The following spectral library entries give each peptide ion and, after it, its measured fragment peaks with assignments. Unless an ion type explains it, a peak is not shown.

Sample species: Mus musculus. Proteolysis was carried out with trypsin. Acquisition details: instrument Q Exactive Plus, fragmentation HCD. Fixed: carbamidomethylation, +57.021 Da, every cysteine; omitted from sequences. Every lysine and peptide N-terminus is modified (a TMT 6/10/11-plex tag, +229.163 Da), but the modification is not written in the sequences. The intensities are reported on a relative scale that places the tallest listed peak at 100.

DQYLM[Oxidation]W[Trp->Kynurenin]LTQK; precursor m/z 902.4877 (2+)
136.0753 11 imm Y
159.0911 7 imm W
230.1693 100 whole tag
345.1957 27 b1
376.2743 33 y1
445.2596 6 a2
473.2540 22 b2
504.3326 13 y2
605.3797 16 y3
608.3217 18 a3
636.3171 21 b3
718.4630 6 y4
721.4037 7 a4
749.4003 17 b4
832.4363 6 b5-CH4SO
870.4863 81 precursor-CH4SO²⁺
908.5353 6 y5
991.5739 10 y6-CH4SO
1022.5087 6 b6-CH4SO
1104.6580 5 y7-CH4SO
1135.5957 4 b7-CH4SO
Chance of being right: 90%

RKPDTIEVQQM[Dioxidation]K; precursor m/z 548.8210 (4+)
101.0711 22 imm Q
230.1693 42 whole tag
319.2065 54 b4³⁺
352.8888 12 b5³⁺
376.2743 53 y1
433.5977 75 b7³⁺
466.6206 14 b8³⁺
469.7930 12 b4-NH3²⁺
478.3062 55 b4²⁺
509.3058 19 b9³⁺
520.3187 7 b5-NH3²⁺
528.8311 10 b5²⁺
539.3041 43 y2
585.3734 14 b6²⁺
641.3781 9 b7-NH3²⁺
649.8928 100 b7²⁺
650.3353 23 y3-NH3
667.3621 37 y3
699.4271 17 b8²⁺
699.9284 17 b8²⁺+i
763.4521 7 b9²⁺
763.9549 11 b9²⁺+i
778.3919 17 y4-NH3
Chance of being right: 90%

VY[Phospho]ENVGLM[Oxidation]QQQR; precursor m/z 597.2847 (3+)
101.0709 14 imm Q
102.0550 17 imm E
136.0751 100 imm Y
158.0915 16 y1-NH3
175.1181 53 y1
216.0408 18 imm Y(ph)
230.1691 82 whole tag
286.1495 14 y2-NH3
301.2421 20 a1
303.1760 19 y2
329.2368 53 b1
542.2661 17 y4-NH3
559.2920 29 y4
572.2652 49 b2
642.3256 32 y5-CH4SO
701.3080 24 b3
706.3235 20 y5
755.4109 17 y6-CH4SO
812.4328 41 y7-CH4SO
815.3489 83 b4
971.4391 21 b6
Chance of being right: 99%

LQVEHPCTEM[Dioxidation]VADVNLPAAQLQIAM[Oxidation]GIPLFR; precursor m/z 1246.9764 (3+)
110.0713 13 imm H
169.0966 18 int. PA
175.1184 25 y1
230.1694 23 whole tag
240.1333 17 int. PAA
258.0898 13 int. PC
343.2531 22 b1
368.1915 23 int. PAAQ
418.7435 15 b5²⁺
471.3116 27 b2
515.2960 14 y4-NH3
532.3226 76 y4
547.2852 12 b7²⁺
570.3792 21 b3
651.2087 13 int. PCTEM[Dioxidation]
662.3296 18 b9²⁺
699.4213 77 b4
702.4270 17 y6
743.8439 47 b10²⁺
744.3454 51 b10²⁺+i
793.3791 23 b11²⁺
793.8796 25 b11²⁺+i
808.4844 27 a5
828.8956 15 b12²⁺
829.3994 17 b12²⁺+i
836.4793 100 b5
856.5001 20 y8-CH4SO
886.4092 58 b13²⁺
886.9107 75 b13²⁺+i
920.4987 13 y8
935.9433 11 b14²⁺
936.4450 15 b14²⁺+i
992.9653 17 b15²⁺
993.4660 32 b15²⁺+i
1577.9102 30 y15-CH4SO
1578.9131 37 y15-CH4SO+i
Chance of being right: 90%